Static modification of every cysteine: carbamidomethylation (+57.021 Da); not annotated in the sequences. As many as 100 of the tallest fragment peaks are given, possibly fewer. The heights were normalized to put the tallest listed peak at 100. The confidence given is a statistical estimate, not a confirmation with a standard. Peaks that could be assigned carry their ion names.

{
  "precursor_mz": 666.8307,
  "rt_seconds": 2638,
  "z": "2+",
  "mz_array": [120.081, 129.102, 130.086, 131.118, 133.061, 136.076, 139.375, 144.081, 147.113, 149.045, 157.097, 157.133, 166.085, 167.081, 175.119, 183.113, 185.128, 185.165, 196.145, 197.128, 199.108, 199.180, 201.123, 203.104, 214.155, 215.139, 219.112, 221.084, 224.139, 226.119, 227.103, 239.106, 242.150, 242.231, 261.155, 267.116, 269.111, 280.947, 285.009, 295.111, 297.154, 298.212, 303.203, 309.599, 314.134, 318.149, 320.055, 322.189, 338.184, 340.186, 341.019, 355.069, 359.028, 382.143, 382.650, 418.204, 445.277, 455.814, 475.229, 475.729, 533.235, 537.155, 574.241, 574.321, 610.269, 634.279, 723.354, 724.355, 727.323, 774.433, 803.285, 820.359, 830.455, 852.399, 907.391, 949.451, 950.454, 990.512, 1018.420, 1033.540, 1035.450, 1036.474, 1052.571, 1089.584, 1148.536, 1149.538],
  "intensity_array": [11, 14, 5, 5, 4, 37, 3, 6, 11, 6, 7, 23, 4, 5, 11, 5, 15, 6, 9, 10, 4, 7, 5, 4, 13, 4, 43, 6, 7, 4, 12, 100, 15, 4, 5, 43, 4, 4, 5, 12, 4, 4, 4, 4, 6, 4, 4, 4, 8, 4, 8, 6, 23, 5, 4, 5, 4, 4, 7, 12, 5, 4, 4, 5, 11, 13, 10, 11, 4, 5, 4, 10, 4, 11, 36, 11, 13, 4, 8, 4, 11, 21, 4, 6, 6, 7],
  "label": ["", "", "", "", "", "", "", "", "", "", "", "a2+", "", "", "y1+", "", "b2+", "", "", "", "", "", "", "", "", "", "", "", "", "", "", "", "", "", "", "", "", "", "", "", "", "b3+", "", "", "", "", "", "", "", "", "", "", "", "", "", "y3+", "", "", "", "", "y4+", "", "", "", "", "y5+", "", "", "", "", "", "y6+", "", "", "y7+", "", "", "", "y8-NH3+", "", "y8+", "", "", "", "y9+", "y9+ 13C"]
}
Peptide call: AILQSWTDNER
Confidence: firm, 99%
Mods: none
Chemical formula: C57H89N17O20
Error: -0.1 ppm
Explained intensity: 18%
Bond coverage: 8 of 10
Protein's organism: Homo sapiens
Observed mass: 1331.647 Da
Order not fixed by the main ion series: A1-I2, N9-E10

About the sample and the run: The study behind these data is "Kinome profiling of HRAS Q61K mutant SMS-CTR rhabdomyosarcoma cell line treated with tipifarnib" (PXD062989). Material from Homo sapiens was analysed. The sample: strain: SMS-CTR; material: rhabdomyosarcoma cell line; genotype: HRAS Q61K mutant; extract: multiplexed kinase inhibitor bead enrichment. The peptides come from proteins digested with trypsin. MS/MS on Q Exactive HF, fragmentation by HCD.